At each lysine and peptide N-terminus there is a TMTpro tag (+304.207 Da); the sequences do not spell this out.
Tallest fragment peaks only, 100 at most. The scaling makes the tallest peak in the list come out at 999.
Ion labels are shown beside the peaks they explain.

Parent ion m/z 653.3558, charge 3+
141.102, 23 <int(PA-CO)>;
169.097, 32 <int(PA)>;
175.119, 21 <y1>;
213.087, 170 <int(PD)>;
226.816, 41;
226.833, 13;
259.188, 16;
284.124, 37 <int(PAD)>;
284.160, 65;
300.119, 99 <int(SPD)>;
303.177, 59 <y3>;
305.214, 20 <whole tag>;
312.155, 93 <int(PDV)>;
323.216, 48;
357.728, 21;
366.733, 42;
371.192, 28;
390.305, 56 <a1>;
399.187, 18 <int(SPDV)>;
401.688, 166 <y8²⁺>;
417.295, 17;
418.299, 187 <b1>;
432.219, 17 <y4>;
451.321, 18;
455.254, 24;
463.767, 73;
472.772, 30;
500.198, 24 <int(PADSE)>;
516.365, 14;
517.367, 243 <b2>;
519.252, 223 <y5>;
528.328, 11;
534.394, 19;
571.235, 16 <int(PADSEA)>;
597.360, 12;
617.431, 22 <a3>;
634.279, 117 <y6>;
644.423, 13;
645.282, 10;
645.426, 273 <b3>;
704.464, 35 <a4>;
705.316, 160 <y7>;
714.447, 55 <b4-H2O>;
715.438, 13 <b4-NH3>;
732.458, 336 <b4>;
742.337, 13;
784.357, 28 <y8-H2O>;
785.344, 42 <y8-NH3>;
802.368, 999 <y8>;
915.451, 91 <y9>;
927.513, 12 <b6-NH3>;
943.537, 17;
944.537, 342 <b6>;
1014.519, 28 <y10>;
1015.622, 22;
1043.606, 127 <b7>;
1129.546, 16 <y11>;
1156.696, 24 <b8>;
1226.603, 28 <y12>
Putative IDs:
* IVQSPDVIPADSEAGR (prob. 99%)
Mods: only the fixed ones
Formula: C78[13C]7H141N21[15N]2O29
Matched intensity: 88%
Backbone bonds with an ion: 14 of 15
Measured neutral mass: 1957.046 Da
Stretches of unproven order: A14-G15

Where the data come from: Cleavage enzyme: trypsin. Note that the instrument was Orbitrap Fusion Lumos.